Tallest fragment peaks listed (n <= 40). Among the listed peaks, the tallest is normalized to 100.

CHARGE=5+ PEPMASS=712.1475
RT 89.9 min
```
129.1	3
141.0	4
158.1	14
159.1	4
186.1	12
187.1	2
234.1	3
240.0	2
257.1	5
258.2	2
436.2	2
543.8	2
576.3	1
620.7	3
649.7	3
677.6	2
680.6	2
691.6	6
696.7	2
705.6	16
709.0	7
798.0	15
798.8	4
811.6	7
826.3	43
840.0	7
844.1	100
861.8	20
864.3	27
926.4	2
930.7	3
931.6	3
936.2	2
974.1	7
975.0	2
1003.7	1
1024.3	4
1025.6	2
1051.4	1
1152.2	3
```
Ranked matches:
* NAALERVEELEENISHLSEKLQDTENEAMSK [0.90]
Monoisotopic mass: 3555.6999 Da
Precursor error: +0.3 ppm
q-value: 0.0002
Protein match: Formin-like protein 2 (Fmnl2, A2APV2)
Protein positions: 389-419
Organism: Mus musculus
Neutral mass: 3555.701 Da
Order taken from the database: N1-A2, L4-L10, E11-I14, L17-Q22, D23-E27, A28-M29, S30-K31
What each peak is: a2+ (158.1); b2+ (186.1); y2+ (234.1); b3+ (257.1); y4+ (436.2); y16+++ (620.7); y17+++ (649.7); y21+++ (811.6); y15++ (861.8); y16++ (930.7); y17++ (974.1); y9+ (1024.3)

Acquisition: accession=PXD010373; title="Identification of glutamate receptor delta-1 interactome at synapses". Species of origin: Mus musculus. Experimental condition: strain: Swiss; material: brain synaptic membrane fraction; time: postnatal day 15; extract: immunoprecipitation, on-bead tryptic digest. Proteolytic enzyme: trypsin. Instrument: Orbitrap Fusion Lumos (fragmentation by HCD). Expect fragment mass errors of up to 0.5 m/z.